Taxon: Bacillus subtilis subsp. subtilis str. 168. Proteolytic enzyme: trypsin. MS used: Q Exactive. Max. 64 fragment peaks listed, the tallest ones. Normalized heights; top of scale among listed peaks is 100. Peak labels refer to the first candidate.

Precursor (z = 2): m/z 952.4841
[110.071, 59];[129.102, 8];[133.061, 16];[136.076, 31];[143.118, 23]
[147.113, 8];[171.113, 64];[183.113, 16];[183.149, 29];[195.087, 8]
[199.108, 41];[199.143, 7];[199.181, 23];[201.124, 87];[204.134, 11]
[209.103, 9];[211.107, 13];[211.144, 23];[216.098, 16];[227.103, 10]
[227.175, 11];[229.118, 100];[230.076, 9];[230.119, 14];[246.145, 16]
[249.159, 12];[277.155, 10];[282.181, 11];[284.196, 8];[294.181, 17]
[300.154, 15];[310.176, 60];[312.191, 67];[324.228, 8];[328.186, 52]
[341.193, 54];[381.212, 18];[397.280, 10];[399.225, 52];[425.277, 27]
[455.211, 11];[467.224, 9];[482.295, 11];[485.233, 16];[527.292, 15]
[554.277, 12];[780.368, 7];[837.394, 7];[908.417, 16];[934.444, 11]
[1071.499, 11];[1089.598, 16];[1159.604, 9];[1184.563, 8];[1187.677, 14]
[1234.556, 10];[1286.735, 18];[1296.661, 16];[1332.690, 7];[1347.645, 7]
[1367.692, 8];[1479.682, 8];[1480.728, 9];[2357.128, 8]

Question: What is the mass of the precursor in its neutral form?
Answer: By the relation M = (m/z − 1.00728) × 2, M is 1902.954 Da.

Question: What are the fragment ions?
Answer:
133.061,y1
246.145,y2
780.368,y6
1479.682,y12
199.108,b2
312.191,b3
425.277,b4
482.295,b5
1332.690,b12
229.118,y2-NH3
294.181,b3-H2O
171.113,a2
284.196,a3
397.280,a4
324.228,internal PIL
328.186,internal LDV
399.225,internal LGLD
110.071,Imm-H
136.076,Imm-Y

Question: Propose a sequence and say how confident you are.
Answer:
1) TPILGLDVWEHAYYLN (confidence 99%)